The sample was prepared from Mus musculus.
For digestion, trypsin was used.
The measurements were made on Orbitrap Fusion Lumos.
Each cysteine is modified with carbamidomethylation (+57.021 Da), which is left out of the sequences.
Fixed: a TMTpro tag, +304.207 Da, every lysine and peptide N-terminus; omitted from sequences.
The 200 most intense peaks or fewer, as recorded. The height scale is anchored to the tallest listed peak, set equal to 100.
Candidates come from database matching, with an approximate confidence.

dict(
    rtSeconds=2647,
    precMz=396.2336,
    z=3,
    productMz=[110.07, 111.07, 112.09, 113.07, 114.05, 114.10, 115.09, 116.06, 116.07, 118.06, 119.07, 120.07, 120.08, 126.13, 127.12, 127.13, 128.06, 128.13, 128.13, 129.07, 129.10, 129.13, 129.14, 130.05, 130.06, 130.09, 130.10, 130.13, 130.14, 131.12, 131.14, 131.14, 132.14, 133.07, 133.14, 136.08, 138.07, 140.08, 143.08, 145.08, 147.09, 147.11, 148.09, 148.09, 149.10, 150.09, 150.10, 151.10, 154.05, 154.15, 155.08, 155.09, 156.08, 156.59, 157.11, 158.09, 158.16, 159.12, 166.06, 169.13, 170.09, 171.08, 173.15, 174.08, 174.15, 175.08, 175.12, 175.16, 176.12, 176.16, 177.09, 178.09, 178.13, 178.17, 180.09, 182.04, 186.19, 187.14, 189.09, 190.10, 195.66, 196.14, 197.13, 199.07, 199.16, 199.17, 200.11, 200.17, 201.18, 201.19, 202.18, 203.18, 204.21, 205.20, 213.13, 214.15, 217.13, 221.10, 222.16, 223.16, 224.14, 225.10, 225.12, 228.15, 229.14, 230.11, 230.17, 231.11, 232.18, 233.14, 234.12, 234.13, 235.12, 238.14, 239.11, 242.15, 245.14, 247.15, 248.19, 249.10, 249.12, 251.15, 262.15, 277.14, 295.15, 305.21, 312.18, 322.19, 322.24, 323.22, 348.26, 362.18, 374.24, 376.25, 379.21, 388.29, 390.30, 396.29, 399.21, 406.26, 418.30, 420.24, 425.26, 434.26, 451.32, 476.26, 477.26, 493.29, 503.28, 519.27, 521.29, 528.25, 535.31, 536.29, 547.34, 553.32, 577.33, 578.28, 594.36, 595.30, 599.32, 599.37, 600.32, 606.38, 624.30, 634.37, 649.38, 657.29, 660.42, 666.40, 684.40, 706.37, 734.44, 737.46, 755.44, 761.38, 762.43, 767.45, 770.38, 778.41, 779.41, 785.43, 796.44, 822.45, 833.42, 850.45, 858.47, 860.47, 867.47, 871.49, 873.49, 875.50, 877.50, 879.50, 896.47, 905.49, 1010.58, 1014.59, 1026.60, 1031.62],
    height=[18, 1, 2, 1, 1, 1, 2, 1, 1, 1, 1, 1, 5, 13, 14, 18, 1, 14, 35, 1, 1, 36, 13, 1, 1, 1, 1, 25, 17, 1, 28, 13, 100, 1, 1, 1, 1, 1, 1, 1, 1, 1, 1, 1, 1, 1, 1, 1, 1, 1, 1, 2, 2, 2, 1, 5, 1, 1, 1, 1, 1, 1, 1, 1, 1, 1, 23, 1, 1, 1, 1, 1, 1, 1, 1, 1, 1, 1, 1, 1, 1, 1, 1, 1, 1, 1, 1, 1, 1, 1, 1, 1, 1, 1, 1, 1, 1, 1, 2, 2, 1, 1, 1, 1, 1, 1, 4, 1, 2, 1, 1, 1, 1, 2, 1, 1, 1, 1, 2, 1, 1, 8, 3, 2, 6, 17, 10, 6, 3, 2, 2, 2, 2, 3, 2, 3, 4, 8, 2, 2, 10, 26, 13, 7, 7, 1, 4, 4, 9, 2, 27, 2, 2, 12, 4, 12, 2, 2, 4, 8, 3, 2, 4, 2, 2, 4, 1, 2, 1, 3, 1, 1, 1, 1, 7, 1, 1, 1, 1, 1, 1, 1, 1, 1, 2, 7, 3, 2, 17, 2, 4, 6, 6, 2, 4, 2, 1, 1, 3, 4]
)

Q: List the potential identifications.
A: N(+0.98)TLQLHR (confident, 99%)

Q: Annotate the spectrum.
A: 175.12 y1, 312.18 y2, 156.59 y2++, 425.26 y3, 213.13 y3++, 553.32 y4, 666.40 y5, 767.45 y6, 420.24 b1, 521.29 b2, 634.37 b3, 762.43 b4, 157.11 y1-H2O, 158.09 y1-NH3, 295.15 y2-NH3, 535.31 y4-H2O, 536.29 y4-NH3, 649.38 y5-NH3, 503.28 b2-H2O, 493.29 a2, 606.38 a3, 734.44 a4, 214.15 int. LQ-CO, 242.15 int. LQ, 379.21 int. QLH, 110.07 H immonium, 112.09 R-NH3 immonium, 305.21 intact tag, 126.13 reporter, 127.12 reporter, 127.13 reporter, 128.13 reporter, 128.13 reporter, 129.13 reporter, 129.14 reporter, 130.13 reporter, 130.14 reporter, 131.14 reporter, 131.14 reporter, 132.14 reporter, 133.14 reporter, 111.07 H immonium isotope, 176.12 y1 isotope